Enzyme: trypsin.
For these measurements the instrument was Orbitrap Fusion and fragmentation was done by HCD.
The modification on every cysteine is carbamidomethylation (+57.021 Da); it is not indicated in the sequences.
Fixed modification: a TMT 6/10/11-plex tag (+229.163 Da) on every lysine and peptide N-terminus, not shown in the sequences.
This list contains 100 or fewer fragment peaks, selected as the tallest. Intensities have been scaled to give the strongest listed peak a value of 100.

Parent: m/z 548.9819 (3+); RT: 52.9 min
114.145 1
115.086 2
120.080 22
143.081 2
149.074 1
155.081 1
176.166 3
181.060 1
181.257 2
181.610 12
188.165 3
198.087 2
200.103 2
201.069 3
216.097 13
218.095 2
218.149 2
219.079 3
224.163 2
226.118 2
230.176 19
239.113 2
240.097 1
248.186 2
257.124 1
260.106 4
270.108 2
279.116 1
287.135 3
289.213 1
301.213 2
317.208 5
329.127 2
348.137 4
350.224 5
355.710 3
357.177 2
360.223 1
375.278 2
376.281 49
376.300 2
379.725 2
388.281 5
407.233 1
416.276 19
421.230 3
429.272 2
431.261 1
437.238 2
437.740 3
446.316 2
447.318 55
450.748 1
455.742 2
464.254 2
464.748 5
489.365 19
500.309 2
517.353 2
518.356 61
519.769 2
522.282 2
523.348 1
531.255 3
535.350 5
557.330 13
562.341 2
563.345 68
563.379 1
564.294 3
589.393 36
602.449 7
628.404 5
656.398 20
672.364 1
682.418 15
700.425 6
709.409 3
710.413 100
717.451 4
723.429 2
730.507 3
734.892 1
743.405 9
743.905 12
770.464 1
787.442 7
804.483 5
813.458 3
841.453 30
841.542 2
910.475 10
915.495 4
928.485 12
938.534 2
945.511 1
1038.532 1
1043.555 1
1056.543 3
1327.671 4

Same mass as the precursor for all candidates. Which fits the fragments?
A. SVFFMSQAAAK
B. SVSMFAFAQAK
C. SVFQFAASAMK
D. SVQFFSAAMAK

SVFFMSQAAAK, choice A. Looking at matched b and y ions, we get 14 for A, 5 for B, 4 for C and 5 for D.

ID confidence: high
Annotated peaks:
| m/z | ion |
|---|---|
| 710.413 | b_4 |
| 563.345 | b_3 |
| 518.356 | y_3 |
| 447.318 | y_2 |
| 376.281 | y_1 |
| 589.393 | y_4 |
| 841.453 | b_5 |
| 120.080 | imm F |
| 416.276 | b_2 |
| 682.418 | a_4 |
| 928.485 | b_6 |
| 910.475 | b_6-H2O |
| 700.425 | y_5-NH3 |
| 804.483 | y_6 |
| 388.281 | a_2 |
| 535.350 | a_3 |
| 317.208 | b_1 |
| 717.451 | y_5 |
| 813.458 | a_5 |
| 1056.543 | b_7 |
| 143.081 | internal AA |
| 224.163 | y_2(2+) |
| 115.086 | internal AA-CO |
| 289.213 | a_1 |
| 1038.532 | b_7-H2O |